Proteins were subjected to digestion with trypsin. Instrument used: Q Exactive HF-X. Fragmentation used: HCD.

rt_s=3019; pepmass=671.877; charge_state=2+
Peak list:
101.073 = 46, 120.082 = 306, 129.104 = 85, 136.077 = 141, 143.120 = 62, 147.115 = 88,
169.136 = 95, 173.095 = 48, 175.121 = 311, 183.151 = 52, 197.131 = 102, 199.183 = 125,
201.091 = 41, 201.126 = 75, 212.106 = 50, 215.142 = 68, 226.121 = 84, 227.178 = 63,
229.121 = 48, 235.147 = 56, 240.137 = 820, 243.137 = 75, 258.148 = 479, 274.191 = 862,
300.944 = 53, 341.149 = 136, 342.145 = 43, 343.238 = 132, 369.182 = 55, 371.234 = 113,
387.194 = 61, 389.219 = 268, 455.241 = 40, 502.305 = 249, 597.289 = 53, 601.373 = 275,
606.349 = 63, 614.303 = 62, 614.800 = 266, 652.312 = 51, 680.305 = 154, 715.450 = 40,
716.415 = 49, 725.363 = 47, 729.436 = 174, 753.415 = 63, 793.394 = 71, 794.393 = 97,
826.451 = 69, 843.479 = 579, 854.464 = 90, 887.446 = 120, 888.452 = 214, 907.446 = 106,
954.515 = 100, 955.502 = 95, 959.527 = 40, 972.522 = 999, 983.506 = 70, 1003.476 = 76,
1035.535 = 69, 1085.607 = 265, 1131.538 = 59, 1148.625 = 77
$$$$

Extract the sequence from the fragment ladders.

Precursor (2+) at m/z 671.877: neutral mass 1341.739 Da.

Reading from the C-terminal end, the y series starts at water plus a proton (19.018):
y1 175.121: +156.103 = R
y2 274.191: +99.070 = V
y3 389.219: +115.028 = D
y4 502.305: +113.086 = L/I
y5 601.373: +99.068 = V
y6 729.436: +128.063 = Q
y7 843.479: +114.043 = N
y8 972.522: +129.043 = E
y9 1085.607: +113.085 = L/I
From the end of the y ladder to the whole peptide (MH+): 257.14 = a gap that may be E + K, or R + T (this step gives no order)

b ladder, starting at 1.007 for a proton, read from the N-terminus:
b 258.148: +257.141 = a gap that may be E + K, or R + T (this step gives no order)
b 371.234: +113.086 = L/I

That gives [gap 257.141]LENQVLDVR; these steps do not settle the rest. L stands for leucine or isoleucine, which have the same mass.

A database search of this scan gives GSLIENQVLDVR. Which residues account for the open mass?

257.141 = GSL (calculated 257.138)
Its calculated mass is 1341.725 Da, and the precursor gives 1341.739.

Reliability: 0.99
Fragment annotation: 101.073 imm. Q; 175.121 y1; 199.183 int LI-CO; 201.126 int SL; 215.142 int IE-CO; 227.178 int LI; 229.121 int LD; 240.137 b3-H2O; 243.137 int IE; 258.148 b3; 274.191 y2; 343.238 a4; 371.234 b4; 389.219 y3; 502.305 y4; 597.289 b6-NH3; 601.373 y5; 729.436 y6; 826.451 y7-NH3; 843.479 y7; 954.515 y8-H2O; 955.502 y8-NH3; 972.522 y8; 1085.607 y9